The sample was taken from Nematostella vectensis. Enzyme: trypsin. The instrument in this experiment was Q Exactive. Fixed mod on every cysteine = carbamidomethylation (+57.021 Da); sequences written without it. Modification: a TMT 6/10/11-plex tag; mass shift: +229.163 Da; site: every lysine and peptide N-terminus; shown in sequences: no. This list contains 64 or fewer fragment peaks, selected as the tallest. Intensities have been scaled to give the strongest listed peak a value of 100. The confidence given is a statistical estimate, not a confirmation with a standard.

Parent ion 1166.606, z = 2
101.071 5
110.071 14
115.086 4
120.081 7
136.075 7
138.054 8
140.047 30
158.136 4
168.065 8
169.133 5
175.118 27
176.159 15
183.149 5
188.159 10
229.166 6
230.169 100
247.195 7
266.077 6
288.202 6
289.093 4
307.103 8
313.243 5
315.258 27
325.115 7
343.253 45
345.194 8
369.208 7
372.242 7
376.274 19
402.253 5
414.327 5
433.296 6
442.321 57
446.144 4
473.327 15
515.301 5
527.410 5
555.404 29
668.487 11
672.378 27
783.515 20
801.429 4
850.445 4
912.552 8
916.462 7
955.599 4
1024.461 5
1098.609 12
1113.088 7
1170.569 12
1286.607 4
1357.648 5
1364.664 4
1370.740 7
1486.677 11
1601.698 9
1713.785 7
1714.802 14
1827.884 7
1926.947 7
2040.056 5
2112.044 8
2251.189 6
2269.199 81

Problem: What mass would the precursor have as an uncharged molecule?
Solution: Take the m/z, subtract 1.00728, multiply what remains by 2, and you get 2331.197 Da.

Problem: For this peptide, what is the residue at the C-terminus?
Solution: Arginine, R.

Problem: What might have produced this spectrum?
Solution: LVILDEADAM[Oxidation]TQDAQNALR
Assignment confidence: firm, 99%

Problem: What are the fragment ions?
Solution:
mz,ion
101.071,immonium Q
175.118,y1+
230.169,intact tag
288.202,y2+
315.258,a1+
343.253,b1+
414.327,a2+
442.321,b2+
527.410,a3+
555.404,b3+
668.487,b4+
672.378,y6+
783.515,b5+
912.552,b6+
1098.609,b8+
1713.785,y16-CH4SO+

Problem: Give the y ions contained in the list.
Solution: y1, y2 and y6.

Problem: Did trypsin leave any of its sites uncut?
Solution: There are none.

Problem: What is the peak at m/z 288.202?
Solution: m/z 288.202 corresponds to y2+, i.e. the last 2 residues (LR), charge 1+.